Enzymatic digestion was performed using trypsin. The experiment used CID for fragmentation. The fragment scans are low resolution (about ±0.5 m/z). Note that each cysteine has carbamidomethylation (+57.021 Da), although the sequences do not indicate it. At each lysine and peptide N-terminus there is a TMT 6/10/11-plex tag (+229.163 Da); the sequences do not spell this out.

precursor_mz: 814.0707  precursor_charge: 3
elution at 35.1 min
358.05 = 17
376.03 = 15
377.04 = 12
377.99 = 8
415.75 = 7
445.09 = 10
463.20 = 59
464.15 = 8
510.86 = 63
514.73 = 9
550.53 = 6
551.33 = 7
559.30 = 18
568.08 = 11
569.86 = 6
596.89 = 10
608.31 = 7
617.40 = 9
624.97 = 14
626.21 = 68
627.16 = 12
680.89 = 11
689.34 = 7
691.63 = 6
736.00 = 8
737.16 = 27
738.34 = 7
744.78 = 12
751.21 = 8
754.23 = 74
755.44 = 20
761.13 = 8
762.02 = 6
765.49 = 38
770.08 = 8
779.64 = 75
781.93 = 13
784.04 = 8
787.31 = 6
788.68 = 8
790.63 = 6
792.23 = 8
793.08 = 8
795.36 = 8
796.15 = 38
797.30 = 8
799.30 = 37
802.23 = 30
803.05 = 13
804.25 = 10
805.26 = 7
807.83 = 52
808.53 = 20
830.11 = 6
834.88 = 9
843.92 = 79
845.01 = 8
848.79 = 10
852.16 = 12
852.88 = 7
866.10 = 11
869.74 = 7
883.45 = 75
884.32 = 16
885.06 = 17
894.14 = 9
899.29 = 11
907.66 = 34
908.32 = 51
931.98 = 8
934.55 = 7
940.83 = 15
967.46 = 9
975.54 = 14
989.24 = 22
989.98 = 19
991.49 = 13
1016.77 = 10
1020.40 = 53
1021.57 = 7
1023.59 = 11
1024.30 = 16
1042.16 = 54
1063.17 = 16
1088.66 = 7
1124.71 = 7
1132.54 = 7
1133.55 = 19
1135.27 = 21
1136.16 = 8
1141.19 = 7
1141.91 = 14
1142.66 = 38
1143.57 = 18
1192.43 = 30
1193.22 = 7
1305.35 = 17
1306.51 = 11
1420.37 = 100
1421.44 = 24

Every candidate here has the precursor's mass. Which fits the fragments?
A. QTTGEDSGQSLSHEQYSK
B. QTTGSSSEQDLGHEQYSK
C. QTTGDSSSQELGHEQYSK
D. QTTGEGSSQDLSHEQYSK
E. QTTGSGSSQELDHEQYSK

E - QTTGSGSSQELDHEQYSK. Matching b and y ions: 20 for A, 21 for B, 18 for C, 19 for D and 28 for E.

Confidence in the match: 99%
Fragment matches:
358.05	b1
376.03	y1
445.09	y2-H2O
463.20	y2
464.15	y2 M+1
510.86	y6++
596.89	b10++
608.31	y3-H2O
617.40	b4
624.97	y8++
626.21	y3
627.16	y3 M+1
754.23	y4
761.13	b6
779.64	b13++
834.88	b14-H2O++
843.92	b14++
883.45	y5
884.32	y5 M+1
908.32	b15++
940.83	y15++
989.24	b16++
991.49	y16++
1020.40	y6
1021.57	y6 M+1
1042.16	y17++
1135.27	y7
1136.16	y7 M+1
1192.43	b10
1305.35	b11
1306.51	b11 M+1
1420.37	b12
1421.44	b12 M+1